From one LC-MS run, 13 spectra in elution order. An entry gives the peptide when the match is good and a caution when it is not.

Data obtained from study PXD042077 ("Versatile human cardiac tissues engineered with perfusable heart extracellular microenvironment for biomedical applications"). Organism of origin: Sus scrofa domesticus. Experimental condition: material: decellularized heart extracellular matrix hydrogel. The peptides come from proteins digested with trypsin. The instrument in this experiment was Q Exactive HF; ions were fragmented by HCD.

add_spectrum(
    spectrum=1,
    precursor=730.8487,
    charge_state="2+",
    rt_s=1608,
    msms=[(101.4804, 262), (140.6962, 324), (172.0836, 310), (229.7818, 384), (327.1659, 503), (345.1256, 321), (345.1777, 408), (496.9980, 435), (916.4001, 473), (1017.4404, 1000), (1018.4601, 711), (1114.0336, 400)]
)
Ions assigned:
ion	m/z
y9	1017.4404
b4-18	327.1659
y8	916.4001
b4	345.1777
Sequence: GTVSVTASGHTC(cam)QR
Conf.: 60%
Competing matches: another sequence or form 40%

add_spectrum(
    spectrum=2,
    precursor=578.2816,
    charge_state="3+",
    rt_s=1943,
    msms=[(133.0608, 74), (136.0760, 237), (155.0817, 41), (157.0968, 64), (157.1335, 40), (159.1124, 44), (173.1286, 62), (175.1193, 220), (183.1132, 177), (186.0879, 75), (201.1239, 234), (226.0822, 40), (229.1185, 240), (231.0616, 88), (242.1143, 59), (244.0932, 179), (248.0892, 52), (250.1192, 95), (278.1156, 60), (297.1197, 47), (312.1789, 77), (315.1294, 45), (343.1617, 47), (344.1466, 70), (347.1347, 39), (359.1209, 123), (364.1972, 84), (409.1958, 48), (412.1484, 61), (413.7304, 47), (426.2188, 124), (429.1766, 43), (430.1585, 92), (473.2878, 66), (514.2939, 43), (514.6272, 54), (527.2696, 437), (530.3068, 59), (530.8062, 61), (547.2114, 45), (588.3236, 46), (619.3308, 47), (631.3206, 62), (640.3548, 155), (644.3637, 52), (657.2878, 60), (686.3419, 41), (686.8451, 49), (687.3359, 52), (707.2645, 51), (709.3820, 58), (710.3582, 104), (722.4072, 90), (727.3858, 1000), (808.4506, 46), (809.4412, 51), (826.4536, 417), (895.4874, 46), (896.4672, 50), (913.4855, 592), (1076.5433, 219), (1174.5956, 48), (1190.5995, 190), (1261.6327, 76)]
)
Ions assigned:
ion	m/z
y6	727.3858
y8	913.4855
y4	527.2696
y7	826.4536
b2	229.1185
imm. Y	136.0760
a2	201.1239
y1	175.1193
y9	1076.5433
y10	1190.5995
int(DQ)	244.0932
y5	640.3548
y3	426.2188
int(DDQ)	359.1209
y6-17	710.3582
int(NY-28)	250.1192
int(DDQA)	430.1585
int(DD)	231.0616
y6^2+	364.1972
y2	312.1789
y11	1261.6327
int(AN)	186.0879
b3	344.1466
y11^2+	631.3206
int(NY)	278.1156
b6	657.2878
y6-18	709.3820
y8-17	896.4672
y12-18^2+ 13C	686.8451
y3-17	409.1958
y7^2+	413.7304
y7-18	808.4506
int(DQA)	315.1294
int(DQAN)	429.1766
y12-18^2+	686.3419
Sequence: LDDQANYSVSLTNHR
Conf.: 99%

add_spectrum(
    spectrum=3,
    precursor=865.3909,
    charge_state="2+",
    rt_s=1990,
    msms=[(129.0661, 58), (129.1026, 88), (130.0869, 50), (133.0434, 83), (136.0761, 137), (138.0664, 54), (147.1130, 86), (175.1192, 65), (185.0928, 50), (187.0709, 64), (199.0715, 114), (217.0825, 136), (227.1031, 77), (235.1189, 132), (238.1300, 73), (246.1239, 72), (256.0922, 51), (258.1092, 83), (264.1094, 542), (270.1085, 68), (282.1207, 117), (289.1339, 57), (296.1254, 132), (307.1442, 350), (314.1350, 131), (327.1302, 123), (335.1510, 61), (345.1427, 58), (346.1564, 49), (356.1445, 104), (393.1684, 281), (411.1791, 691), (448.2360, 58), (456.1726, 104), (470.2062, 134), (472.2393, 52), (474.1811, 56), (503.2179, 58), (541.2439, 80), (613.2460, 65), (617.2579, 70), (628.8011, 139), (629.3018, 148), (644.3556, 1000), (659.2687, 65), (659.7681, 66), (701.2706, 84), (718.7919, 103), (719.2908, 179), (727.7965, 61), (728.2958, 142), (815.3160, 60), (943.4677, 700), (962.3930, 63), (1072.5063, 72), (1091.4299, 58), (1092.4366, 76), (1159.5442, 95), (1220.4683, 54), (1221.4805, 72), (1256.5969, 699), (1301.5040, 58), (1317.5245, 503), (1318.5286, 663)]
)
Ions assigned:
ion	m/z
y5	644.3556
y8	943.4677
y11	1256.5969
y11^2+ 13C	629.3018
y11^2+	628.8011
int(SEP-18)	296.1254
int(SEP)	314.1350
b4-18	327.1302
b5-18	456.1726
y10	1159.5442
imm. C(cam)	133.0434
b3	258.1092
y9	1072.5063
int(PSEPSD)	613.2460
y1	175.1192
y2	335.1510
b2	129.0661
y3	448.2360
b4	345.1427
b5	474.1811
y8^2+	472.2393
Sequence: AGESEPSEPSDPVLC(cam)R
Conf.: 99%
Likely interfering peptide: SWHPEEFNC(cam)AYC(cam)K [z=2] - y1 147.1130, y2 307.1442, b3 411.1791, y3 470.2062, y4 541.2439, y6 815.3160, y7 962.3930, y8 1091.4299, y9 1220.4683, y10 1317.5245

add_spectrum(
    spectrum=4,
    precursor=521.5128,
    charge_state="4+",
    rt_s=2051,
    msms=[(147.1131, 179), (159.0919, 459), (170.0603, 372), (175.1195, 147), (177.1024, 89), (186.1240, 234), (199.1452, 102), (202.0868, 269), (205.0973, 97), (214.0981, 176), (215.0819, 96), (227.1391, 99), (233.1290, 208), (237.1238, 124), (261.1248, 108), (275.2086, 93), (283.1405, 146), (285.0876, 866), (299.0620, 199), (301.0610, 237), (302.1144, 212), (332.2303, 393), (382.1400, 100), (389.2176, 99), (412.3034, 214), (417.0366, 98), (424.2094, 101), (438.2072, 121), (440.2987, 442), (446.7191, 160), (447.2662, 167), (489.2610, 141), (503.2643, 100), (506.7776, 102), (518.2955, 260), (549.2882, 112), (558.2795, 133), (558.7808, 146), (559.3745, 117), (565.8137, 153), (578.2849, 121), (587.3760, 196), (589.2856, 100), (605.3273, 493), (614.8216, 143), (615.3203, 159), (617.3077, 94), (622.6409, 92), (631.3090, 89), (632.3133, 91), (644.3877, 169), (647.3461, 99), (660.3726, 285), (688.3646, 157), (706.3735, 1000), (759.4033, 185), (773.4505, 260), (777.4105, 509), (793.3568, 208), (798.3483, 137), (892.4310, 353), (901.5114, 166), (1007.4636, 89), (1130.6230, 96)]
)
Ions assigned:
ion	m/z
y7	706.3735
y8	777.4105
y6	605.3273
imm. W	159.0919
y3	332.2303
y5	518.2955
b2	302.1144
y8-18	759.4033
y1	147.1131
y7-18	688.3646
b7^2+	438.2072
int(PYK)	389.2176
y2	275.2086
Sequence: WDPYKQGFGNIATSADGKK
Conf.: 99%

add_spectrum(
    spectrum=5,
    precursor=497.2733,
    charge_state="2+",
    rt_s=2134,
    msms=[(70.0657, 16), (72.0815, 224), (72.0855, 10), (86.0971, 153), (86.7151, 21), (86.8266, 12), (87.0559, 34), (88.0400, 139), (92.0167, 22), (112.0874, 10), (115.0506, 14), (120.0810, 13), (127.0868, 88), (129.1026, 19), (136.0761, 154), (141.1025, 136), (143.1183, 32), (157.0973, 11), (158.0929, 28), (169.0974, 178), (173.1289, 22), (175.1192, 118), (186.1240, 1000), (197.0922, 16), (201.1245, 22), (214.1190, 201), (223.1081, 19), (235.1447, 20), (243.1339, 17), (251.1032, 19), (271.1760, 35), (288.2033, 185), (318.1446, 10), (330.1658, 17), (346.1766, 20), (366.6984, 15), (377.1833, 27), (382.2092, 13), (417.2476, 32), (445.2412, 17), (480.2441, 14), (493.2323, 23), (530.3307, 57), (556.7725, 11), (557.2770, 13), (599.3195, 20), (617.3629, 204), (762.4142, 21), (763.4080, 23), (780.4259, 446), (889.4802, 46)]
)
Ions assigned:
ion	m/z
a2	186.1240
y6	780.4259
imm. V	72.0815
y5	617.3629
b2	214.1190
y2	288.2033
imm. Y	136.0761
imm. L/I	86.0971
y1	175.1192
y4	530.3307
y2-17	271.1760
a1	87.0559
y3	417.2476
y1-17	158.0929
b3	377.1833
int(YSLE)	493.2323
int(SL)	201.1245
int(SL-28)	173.1289
y6-18	762.4142
int(YS-28)	223.1081
int(YS)	251.1032
int(SLE)	330.1658
int(LE)	243.1339
b2-17	197.0922
imm. R-17	112.0874
Sequence: NVYSLEIR
Conf.: 99%

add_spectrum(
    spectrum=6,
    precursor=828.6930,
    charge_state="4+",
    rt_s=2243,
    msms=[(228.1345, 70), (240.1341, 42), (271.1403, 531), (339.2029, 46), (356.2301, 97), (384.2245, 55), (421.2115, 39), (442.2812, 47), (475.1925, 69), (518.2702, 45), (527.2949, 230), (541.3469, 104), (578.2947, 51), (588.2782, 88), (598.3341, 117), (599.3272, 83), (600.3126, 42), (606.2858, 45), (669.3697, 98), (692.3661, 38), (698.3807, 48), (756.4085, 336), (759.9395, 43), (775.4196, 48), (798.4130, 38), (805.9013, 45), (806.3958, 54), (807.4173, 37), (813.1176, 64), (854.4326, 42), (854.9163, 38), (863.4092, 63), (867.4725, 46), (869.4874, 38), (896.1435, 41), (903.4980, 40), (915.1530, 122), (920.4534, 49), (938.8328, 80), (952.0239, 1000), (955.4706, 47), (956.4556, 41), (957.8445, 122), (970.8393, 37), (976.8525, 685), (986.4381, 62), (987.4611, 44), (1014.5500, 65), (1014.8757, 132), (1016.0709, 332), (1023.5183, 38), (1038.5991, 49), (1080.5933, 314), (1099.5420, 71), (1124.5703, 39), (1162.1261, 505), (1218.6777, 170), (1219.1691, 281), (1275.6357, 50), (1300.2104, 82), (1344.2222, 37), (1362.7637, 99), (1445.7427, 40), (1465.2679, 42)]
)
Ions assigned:
ion	m/z
y18^2+	952.0239
y28^3+	976.8525
b3	271.1403
y21^2+	1162.1261
y19^2+	1016.0709
y20^2+	1080.5933
y22^2+ 13C	1219.1691
y22^2+	1218.6777
y29^3+ 13C	1014.8757
y25^3+	915.1530
y27^3+	957.8445
y5	541.3469
y13	1362.7637
a4	356.2301
y23^2+	1300.2104
y26^3+	938.8328
int(NI)	228.1345
y29^3+	1014.5500
b4	384.2245
y10	1038.5991
y4	442.2812
y14^2+	759.9395
y24^3+	896.1435
y17^2+	903.4980
int(YEK)	421.2115
Sequence: GVNIGGAGSYIYEKPSAERPQVTGPIEVPVAR
Conf.: 99%

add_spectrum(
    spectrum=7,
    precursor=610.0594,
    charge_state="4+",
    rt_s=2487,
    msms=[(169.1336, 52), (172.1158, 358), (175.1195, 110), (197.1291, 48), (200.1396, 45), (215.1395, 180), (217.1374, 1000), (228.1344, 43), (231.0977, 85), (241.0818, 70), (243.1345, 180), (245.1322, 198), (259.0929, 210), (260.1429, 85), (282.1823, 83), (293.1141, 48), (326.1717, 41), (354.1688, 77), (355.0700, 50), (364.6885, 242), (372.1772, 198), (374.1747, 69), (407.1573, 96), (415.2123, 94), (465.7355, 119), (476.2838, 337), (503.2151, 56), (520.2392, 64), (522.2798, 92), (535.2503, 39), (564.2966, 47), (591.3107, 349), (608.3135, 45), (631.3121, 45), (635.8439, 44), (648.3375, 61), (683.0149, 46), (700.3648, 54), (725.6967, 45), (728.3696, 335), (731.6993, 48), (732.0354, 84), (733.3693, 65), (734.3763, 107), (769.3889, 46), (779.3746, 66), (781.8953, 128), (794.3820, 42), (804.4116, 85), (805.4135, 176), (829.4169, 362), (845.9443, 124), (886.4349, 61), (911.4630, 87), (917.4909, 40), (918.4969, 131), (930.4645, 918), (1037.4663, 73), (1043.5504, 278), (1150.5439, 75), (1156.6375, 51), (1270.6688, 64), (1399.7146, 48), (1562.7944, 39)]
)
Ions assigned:
ion	m/z
a2	217.1374
y8	930.4645
y7	829.4169
y5	591.3107
y4	476.2838
y6	728.3696
y9	1043.5504
y6^2+	364.6885
int(EE)	259.0929
b2	245.1322
int(LEE)	372.1772
int(IT)	215.1395
int(LE)	243.1345
y13^2+	781.8953
y14^2+	845.9443
y8^2+	465.7355
y1	175.1195
int(YEN)	407.1573
y7^2+	415.2123
y9^2+	522.2798
y15^2+	911.4630
int(EE-28)	231.0977
int(MK)	260.1429
y18^3+ 13C	732.0354
int(LEE-18)	354.1688
int(EE-18)	241.0818
b3	374.1747
y11	1270.6688
int(YENL)	520.2392
b4	503.2151
y12^2+	700.3648
y10	1156.6375
int(YE)	293.1141
y12	1399.7146
int(IT-18)	197.1291
y18^3+	731.6993
y14^3+	564.2966
y19^3+	769.3889
int(NL-28)	200.1396
y11^2+	635.8439
int(NL)	228.1344
y13	1562.7944
int(KYEN)	535.2503
Sequence: MLEEIMKYENLITTHDSTIR
Conf.: 99%

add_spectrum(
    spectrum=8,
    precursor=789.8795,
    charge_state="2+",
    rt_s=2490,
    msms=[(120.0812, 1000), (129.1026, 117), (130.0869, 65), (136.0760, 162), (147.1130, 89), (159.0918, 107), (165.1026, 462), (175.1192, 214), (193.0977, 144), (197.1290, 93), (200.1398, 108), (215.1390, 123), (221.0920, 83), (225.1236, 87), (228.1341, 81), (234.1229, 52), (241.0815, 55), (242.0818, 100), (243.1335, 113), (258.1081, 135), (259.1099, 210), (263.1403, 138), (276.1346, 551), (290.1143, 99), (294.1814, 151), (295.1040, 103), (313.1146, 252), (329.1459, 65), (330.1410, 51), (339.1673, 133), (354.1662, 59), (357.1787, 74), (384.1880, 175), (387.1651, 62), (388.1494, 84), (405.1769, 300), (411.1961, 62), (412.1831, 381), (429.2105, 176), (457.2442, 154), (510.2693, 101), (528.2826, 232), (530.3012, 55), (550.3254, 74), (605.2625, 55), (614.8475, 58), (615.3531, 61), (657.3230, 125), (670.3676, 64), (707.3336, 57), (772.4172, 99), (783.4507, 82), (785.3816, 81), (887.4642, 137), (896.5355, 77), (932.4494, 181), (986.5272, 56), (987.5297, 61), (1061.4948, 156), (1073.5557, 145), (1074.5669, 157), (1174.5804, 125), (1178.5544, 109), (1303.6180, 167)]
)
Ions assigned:
ion	m/z
imm. F	120.0812
b2	276.1346
b3	405.1769
y4	528.2826
b2-17	259.1099
y7	932.4494
y6-18^2+	384.1880
y10	1303.6180
imm. Y	136.0760
y8	1061.4948
y3	457.2442
y2	294.1814
int(QE)	258.1081
y5	657.3230
y9	1174.5804
int(EL-28)	215.1390
y1-18	129.1026
int(EL)	243.1335
y4-18	510.2693
y1	147.1130
int(EL-18)	225.1236
b3-17	388.1494
y6	785.3816
y1-17	130.0869
int(QEA)	329.1459
b3-18	387.1651
y11-18^2+	707.3336
Sequence: FQELEFQEAYFK
Conf.: 99%

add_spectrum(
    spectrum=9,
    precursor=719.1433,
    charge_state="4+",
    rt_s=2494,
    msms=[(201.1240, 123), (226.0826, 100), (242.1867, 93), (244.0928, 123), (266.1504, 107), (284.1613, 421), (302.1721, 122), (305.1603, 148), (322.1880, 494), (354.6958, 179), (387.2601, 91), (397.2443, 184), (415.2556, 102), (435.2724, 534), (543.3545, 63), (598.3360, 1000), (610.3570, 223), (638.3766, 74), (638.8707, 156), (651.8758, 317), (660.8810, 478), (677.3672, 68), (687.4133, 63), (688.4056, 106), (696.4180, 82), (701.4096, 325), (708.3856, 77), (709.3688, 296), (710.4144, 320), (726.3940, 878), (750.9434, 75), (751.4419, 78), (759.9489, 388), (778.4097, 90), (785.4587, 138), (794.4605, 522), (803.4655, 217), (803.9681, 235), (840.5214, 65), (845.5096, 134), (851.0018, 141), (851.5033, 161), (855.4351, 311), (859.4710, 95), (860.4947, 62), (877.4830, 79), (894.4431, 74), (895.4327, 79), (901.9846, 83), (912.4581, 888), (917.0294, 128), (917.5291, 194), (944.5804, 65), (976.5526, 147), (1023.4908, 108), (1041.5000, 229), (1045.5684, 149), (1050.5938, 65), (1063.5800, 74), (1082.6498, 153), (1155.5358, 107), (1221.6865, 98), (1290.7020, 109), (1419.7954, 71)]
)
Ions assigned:
ion	m/z
y4	598.3360
y7	912.4581
y5	726.3940
y3	435.2724
b15-18^2+	794.4605
y2	322.1880
b12^2+	660.8810
b3-18	284.1613
b14^2+	759.9489
b13-18^2+	701.4096
b13^2+	710.4144
b12-18^2+	651.8758
y6	855.4351
y5-17	709.3688
b15^2+ 13C	803.9681
y8	1041.5000
b11^2+	610.3570
b15^2+	803.4655
b17^2+ 13C	917.5291
b4-18	397.2443
b16-18^2+ 13C	851.5033
b10	1082.6498
y2-17	305.1603
b16-18^2+	851.0018
b17^2+	917.0294
b2	201.1240
int(NE)	244.0928
b3	302.1721
y8-18	1023.4908
y9	1155.5358
b4	415.2556
int(NE-18)	226.0826
int(LK)	242.1867
a4	387.2601
y7-17	895.4327
b14-17^2+	751.4419
b14-18^2+	750.9434
y7-18	894.4431
int(PTVLEH)	677.3672
b8	840.5214
b5	543.3545
Sequence: VTTLKPTVLEHTVVSLNEGEQYLFR
Conf.: 99%

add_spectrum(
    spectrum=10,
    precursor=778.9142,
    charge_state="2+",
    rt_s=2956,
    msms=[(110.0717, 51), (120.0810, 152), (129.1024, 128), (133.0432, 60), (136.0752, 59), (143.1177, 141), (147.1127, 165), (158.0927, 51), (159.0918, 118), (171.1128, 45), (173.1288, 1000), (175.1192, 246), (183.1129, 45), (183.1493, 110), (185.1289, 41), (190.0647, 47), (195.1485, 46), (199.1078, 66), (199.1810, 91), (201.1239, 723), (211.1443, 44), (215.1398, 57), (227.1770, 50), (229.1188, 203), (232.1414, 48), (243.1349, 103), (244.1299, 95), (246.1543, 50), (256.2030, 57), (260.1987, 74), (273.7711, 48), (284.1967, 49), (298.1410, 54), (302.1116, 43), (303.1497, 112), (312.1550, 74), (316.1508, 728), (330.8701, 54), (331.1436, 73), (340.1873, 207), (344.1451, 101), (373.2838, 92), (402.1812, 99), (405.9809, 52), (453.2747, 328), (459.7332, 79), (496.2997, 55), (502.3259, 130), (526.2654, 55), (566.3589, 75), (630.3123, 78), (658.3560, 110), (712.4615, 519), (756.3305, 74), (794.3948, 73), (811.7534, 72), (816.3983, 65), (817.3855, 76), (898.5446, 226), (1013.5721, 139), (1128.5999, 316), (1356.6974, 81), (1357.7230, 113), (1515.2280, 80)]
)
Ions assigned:
ion	m/z
a2	173.1288
b3	316.1508
b2	201.1239
y6	712.4615
int(PIEL)	453.2747
y9	1128.5999
y7	898.5446
int(PIE)	340.1873
int(LD)	229.1188
y1	147.1127
y8	1013.5721
y4	502.3259
y1-18	129.1024
imm. W	159.0918
int(PI-28)	183.1493
int(IE)	243.1349
int(DLD)	344.1451
y3	373.2838
int(LI-28)	199.1810
y11	1356.6974
int(PIELI)	566.3589
y2	260.1987
int(IE-28)	215.1398
int(WPIE)	526.2654
b3-18	298.1410
int(LI)	227.1770
b2-18	183.1129
int(PI)	211.1443
Sequence: SLDLDDWPIELIK
Conf.: 99%

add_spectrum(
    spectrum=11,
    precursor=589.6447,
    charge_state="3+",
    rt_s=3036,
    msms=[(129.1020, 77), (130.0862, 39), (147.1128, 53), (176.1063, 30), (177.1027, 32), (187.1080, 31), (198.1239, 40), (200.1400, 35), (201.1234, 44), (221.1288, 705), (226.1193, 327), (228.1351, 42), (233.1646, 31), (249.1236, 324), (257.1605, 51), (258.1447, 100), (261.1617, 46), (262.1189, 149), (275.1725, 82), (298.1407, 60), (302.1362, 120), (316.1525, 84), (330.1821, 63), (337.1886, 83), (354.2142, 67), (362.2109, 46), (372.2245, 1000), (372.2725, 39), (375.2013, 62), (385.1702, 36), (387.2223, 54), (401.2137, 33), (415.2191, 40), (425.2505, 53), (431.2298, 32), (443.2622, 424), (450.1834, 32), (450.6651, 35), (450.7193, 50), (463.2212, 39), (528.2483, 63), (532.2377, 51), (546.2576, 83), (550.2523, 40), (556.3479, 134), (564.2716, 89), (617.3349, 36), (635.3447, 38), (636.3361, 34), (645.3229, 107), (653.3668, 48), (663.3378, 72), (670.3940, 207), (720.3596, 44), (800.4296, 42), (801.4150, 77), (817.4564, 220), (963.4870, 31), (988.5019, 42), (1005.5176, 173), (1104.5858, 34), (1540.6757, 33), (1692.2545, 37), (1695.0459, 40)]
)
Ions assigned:
ion	m/z
y3	372.2245
a2	221.1288
y4	443.2622
int(PQ)	226.1193
b2	249.1236
y7	817.4564
y6	670.3940
y9	1005.5176
int(FN)	262.1189
y5	556.3479
int(SDV)	302.1362
b6-18	645.3229
y2-17	258.1447
b5	564.2716
int(LSD)	316.1525
b5-18	546.2576
y2	275.1725
b8-18	801.4150
y1-18	129.1020
b6	663.3378
y3-18	354.2142
int(FNI)	375.2013
int(LSD-18)	298.1407
y1	147.1128
y4-18	425.2505
y2-18	257.1605
y6-17	653.3668
int(FL)	261.1617
b3	362.2109
int(LS)	201.1234
y7-17	800.4296
y9-17	988.5019
int(NI)	228.1351
int(LSDV)	415.2191
int(PQ-28)	198.1239
y1-17	130.0862
int(FLSD)	463.2212
a6	635.3447
int(NI-28)	200.1400
y10	1104.5858
b4-18	431.2298
int(GMFN)	450.1834
int(FL-28)	233.1646
Sequence: TFLSDVVGMFNIAPQK
Conf.: 99%

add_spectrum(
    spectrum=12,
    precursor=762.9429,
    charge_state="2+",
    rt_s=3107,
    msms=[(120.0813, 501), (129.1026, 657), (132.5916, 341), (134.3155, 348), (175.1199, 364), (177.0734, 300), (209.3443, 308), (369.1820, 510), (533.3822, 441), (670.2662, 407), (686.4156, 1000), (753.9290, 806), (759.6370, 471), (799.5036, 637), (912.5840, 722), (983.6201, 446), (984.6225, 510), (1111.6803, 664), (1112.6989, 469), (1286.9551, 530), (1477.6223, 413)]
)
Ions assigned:
ion	m/z
y6	686.4156
precursor-18^2+	753.9290
y8	912.5840
y10	1111.6803
y7	799.5036
y9 13C	984.6225
y9	983.6201
y1	175.1199
Sequence: QEGVQALILVGLER
Conf.: 90%

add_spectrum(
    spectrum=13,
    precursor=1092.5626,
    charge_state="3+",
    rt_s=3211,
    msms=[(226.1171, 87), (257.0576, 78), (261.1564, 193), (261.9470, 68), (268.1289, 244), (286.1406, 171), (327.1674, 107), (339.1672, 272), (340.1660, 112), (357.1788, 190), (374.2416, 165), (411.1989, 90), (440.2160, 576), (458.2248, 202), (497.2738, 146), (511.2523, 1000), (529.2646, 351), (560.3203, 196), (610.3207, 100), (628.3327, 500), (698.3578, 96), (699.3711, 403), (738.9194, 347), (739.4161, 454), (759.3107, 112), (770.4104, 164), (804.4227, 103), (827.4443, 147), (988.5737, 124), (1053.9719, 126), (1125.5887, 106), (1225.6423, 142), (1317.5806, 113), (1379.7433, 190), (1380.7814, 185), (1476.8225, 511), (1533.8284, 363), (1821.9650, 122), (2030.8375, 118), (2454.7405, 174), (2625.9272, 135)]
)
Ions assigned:
ion	m/z
b6-18	511.2523
b5-18	440.2160
y14	1476.8225
b7	628.3327
y14^2+ 13C	739.4161
b8	699.3711
b6	529.2646
y14^2+	738.9194
b4-18	339.1672
b3-18	268.1289
b5	458.2248
y4	560.3203
y2	261.1564
b4	357.1788
b3	286.1406
y3	374.2416
b9	770.4104
y23^2+	1125.5887
b7-18	610.3207
Sequence: (ac)-AATATAVAAGAGATAGAESAEGPPGPAAALELWLNK
Conf.: 90%